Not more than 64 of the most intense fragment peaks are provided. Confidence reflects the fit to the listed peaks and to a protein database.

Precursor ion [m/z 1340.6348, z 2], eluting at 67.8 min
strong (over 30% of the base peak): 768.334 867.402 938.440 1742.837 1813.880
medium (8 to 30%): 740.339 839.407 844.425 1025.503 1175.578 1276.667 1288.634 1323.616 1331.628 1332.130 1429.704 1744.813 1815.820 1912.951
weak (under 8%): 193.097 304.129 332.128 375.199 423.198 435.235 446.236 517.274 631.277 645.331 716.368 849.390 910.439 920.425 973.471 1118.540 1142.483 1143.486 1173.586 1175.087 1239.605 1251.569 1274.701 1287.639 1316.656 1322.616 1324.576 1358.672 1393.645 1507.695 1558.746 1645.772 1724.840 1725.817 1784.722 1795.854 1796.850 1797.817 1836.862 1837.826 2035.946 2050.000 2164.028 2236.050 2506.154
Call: MAEIGEHVAPSEAANSLEQAQAAAER
Confidence: 99%
Not ruled out: none close
Modified residues: none
Precursor mass error: -0.3 ppm
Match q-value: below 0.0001
Source protein: Multifunctional protein CAD (CAD, P27708)
Residues: 522-547
Species: Homo sapiens
Precursor neutral mass: 2679.255 Da
Fragment annotation: 304.129 (a3) | 332.128 (b3) | 375.199 (y3) | 423.198 (int GEHV) | 446.236 (y4) | 517.274 (y5) | 631.277 (b6) | 645.331 (y6) | 716.368 (y7) | 740.339 (a7) | 768.334 (b7) | 839.407 (a8) | 844.425 (y8) | 849.390 (b8-H2O) | 867.402 (b8) | 920.425 (b9-H2O) | 938.440 (b9) | 973.471 (y9) | 1025.503 (y20²⁺) | 1118.540 (y22²⁺) | 1173.586 (y11) | 1175.087 (y23²⁺) | 1175.578 (y23²⁺ 13C) | 1239.605 (y24²⁺) | 1251.569 (b12) | 1287.639 (y12) | 1322.616 (b13) | 1323.616 (b13 13C) | 1331.628 (precursor-H2O²⁺) | 1332.130 (precursor-NH3²⁺) | 1358.672 (y13) | 1393.645 (b14) | 1429.704 (y14) | 1507.695 (b15) | 1558.746 (y15) | 1645.772 (y16) | 1724.840 (y17-H2O) | 1725.817 (y17-NH3) | 1742.837 (y17) | 1795.854 (y18-H2O) | 1796.850 (y18-NH3) | 1813.880 (y18) | 1836.862 (b18) | 1912.951 (y19) | 2035.946 (b20) | 2050.000 (y20) | 2164.028 (b21) | 2236.050 (y22) | 2506.154 (b25)

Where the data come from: The sample is from Homo sapiens. The sample: material: anti-Flag immunoprecipitate from whole-cell lysate; extract: Flag affinity pull-down, SDS-PAGE gel bands. The peptides result from digestion with trypsin. Peptides were fragmented with HCD and the spectra were recorded on Q Exactive HF.